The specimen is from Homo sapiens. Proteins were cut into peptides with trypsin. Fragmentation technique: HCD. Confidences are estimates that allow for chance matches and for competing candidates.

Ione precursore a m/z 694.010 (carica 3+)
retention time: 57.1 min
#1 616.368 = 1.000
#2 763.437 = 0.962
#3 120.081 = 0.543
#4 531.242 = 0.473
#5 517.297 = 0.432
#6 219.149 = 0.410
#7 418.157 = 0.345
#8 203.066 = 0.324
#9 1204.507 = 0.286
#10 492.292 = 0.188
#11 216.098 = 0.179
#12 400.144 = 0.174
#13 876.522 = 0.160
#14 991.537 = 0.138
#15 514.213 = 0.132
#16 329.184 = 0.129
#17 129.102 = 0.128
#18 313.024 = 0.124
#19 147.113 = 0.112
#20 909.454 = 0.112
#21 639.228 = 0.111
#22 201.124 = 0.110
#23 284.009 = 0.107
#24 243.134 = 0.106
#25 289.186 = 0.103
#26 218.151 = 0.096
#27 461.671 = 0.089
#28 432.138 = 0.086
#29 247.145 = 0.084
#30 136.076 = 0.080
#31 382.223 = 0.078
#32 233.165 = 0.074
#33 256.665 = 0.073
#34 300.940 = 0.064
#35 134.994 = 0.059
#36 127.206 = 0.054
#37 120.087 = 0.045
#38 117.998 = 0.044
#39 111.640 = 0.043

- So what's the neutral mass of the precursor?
  2079.008 Da [(m/z − 1.00728) × 3].

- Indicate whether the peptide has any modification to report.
  No, none to report.

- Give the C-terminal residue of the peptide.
  Lysine (K)

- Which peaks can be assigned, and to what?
  - 147.113: y1
- 218.151: y2
- 289.186: y3
- 517.297: y5
- 616.368: y6
- 763.437: y7
- 382.223: y7^2
- 876.522: y8
- 991.537: y9
- 203.066: b2
- 418.157: b4
- 531.242: b5
- 1204.507: b11
- 129.102: y1-H2O
- 201.124: y2-NH3
- 400.144: b4-H2O
- 514.213: b5-NH3
- 216.098: internal SQ
- 219.149: internal FV-CO
- 243.134: internal IE
- 247.145: internal FV
- 329.184: internal SQI
- 432.138: internal NDSD
- 120.081: imm. F

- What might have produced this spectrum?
  SDSQIIENDSDLFVDLAAK
Confidence: 99%